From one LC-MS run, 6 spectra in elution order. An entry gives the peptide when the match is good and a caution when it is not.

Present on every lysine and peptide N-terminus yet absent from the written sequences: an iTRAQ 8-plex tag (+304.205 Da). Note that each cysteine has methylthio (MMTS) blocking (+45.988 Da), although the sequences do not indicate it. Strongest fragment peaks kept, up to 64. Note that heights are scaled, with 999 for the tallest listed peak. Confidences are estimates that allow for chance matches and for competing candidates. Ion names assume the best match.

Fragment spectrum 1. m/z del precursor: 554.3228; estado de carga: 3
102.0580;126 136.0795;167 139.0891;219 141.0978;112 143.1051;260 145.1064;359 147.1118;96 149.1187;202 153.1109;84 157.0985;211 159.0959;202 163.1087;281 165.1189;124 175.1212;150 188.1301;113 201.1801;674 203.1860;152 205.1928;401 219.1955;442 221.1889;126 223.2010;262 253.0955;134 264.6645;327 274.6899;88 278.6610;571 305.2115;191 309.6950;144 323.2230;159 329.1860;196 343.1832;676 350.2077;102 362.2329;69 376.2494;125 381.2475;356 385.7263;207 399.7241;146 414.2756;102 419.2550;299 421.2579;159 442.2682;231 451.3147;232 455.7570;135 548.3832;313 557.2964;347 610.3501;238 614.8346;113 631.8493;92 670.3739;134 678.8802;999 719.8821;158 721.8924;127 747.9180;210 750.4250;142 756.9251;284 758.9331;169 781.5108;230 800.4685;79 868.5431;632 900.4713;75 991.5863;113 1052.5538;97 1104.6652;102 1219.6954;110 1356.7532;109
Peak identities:
y1 +K 451.3147
y2 2+ +P 274.6899
y4 2+ +GR 381.2475
y6 +TE 991.5863
y7 +I 1104.6652
y8 +D 1219.6954
y8 2+ 610.3501
b1 +H 442.2682
b2 +D 557.2964
b3 +I 670.3739
b5 +TE 900.4713
a1 414.2756
whole tag 305.2115
Possible identities:
#1 HDITEGRPK (90%)

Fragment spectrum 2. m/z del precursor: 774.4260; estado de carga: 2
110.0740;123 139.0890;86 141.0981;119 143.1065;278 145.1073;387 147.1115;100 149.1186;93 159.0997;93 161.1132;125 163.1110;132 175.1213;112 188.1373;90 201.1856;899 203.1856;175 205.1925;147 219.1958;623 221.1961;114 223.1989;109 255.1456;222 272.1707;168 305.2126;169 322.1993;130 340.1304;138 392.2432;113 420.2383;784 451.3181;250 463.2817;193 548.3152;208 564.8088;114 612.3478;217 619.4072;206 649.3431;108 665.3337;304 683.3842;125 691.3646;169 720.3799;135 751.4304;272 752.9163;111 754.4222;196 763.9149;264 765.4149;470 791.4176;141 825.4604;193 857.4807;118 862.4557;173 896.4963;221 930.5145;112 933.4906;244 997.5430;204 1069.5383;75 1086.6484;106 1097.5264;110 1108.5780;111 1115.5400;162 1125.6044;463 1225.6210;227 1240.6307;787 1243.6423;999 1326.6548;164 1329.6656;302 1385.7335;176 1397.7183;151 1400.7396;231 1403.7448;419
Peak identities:
y1 +K 451.3181
y4 +GYW 857.4807
y6 2+ +RD 564.8088
b1 +D 420.2383
b3 +RD 691.3646
b6 +GYW 1097.5264
a1 392.2432
a6 1069.5383
prec-H2O 2+ 765.4149
whole tag 305.2126
Possible identities:
#1 DRDGYWK (70%)
#2 something unlisted (30%)

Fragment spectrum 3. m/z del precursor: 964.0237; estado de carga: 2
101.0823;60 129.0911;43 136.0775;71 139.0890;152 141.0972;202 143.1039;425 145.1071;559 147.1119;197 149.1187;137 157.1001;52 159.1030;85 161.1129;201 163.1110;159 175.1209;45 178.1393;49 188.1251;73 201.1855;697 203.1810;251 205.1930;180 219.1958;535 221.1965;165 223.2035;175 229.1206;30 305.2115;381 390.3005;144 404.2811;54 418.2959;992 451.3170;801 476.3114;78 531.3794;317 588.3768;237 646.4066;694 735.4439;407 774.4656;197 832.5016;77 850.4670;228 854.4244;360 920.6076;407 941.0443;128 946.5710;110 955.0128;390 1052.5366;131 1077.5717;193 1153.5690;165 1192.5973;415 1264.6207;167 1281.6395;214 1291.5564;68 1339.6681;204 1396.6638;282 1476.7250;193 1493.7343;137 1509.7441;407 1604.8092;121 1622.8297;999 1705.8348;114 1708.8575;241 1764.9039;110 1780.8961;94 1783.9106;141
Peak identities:
y1 +K 451.3170
y2 +H 588.3768
y3 +F 735.4439
y4 +D 850.4670
y6 +SD 1052.5366
y7 +T 1153.5690
y8 +Q 1281.6395
y9 +D 1396.6638
y10 +L 1509.7441
b1 +L 418.2959
b2 +L 531.3794
b3 +D 646.4066
b4 +Q 774.4656
b7 +TSD 1077.5717
b8 +D 1192.5973
b9 +F 1339.6681
b10 +H 1476.7250
a1 390.3005
prec-H2O 2+ 955.0128
whole tag 305.2115
Possible identities:
#1 LLDQTSDDFHK (99%)

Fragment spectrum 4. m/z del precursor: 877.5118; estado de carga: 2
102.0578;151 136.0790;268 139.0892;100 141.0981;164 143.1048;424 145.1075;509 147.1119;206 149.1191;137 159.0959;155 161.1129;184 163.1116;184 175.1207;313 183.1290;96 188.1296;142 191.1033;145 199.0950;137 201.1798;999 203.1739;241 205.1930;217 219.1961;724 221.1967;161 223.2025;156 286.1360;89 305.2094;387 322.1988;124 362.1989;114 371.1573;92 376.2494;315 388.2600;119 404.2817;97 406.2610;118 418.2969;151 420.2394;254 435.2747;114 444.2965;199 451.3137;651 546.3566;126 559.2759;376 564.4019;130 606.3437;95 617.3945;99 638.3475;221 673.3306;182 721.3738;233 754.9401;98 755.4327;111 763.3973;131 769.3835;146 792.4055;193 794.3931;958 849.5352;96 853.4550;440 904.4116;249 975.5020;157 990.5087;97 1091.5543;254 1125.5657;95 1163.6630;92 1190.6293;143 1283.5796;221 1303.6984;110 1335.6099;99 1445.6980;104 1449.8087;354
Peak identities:
y1 +K 451.3137
y2 +L 564.4019
y5 +ADV 849.5352
b1 +T 406.2610
b3 +AE 606.3437
b4 +D 721.3738
b5 +A 792.4055
b8 +IAD 1091.5543
b9 +V 1190.6293
b10 +L 1303.6984
Possible identities:
#1 TAEDAIADVLK (90%)

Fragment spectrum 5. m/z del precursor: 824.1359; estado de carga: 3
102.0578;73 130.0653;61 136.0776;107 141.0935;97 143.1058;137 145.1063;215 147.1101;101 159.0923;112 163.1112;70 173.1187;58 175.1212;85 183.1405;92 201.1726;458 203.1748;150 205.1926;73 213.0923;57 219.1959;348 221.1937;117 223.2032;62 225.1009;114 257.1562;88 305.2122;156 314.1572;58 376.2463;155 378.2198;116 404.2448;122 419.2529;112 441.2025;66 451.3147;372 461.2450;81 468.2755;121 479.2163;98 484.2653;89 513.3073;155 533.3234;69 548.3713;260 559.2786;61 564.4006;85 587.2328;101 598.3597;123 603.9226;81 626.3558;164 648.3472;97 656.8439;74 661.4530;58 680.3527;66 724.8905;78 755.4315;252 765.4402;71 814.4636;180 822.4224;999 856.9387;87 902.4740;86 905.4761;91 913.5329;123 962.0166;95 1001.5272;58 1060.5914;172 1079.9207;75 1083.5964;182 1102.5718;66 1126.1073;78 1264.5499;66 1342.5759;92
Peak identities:
y1 +K 451.3147
y2 +P 548.3713
y3 +L 661.4530
y5 2+ +LK 603.9226
b2 +LD 533.3234
b3 +D 648.3472
b8 1264.5499
b10 2+ +LK 905.4761
b11 2+ +L 962.0166
b12-H2O 2+ 1001.5272
immonium W 159.0923
whole tag 305.2122
Possible identities:
#1 LDDEGWEDLKLPK (99%)

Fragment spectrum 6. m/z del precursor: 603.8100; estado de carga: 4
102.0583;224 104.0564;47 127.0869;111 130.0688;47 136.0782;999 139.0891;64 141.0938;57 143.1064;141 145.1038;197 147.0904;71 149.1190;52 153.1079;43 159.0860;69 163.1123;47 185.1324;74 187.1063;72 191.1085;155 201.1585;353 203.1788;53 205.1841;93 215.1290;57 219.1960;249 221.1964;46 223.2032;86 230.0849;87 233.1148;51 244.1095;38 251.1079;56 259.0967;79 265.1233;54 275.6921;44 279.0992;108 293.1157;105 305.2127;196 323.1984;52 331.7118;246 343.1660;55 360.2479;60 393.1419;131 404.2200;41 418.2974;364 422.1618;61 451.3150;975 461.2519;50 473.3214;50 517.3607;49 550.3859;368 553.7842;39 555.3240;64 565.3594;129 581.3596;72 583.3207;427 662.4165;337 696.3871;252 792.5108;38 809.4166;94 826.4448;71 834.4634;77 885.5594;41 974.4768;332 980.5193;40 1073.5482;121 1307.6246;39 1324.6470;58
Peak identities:
y1 +K 451.3150
y5 834.4634
b1 +I 418.2974
b2 +Y 581.3596
b3 +D 696.3871
b5 +YD 974.4768
b6 +V 1073.5482
y3-H2O 2+ 323.1984
int(YND) 393.1419
immonium Y 136.0782
whole tag 305.2127
Possible identities:
#1 IYDYDVYNDLGNPDK (99%)

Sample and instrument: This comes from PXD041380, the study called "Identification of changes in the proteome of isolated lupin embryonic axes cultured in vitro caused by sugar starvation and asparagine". Species listed for the study: Lupinus albus and Lupinus mutabilis. Conditions of this sample: material: embryonic axes; time: 96 h in vitro culture; medium: Heller medium. Proteins were subjected to digestion with trypsin. Data were collected on Q Exactive.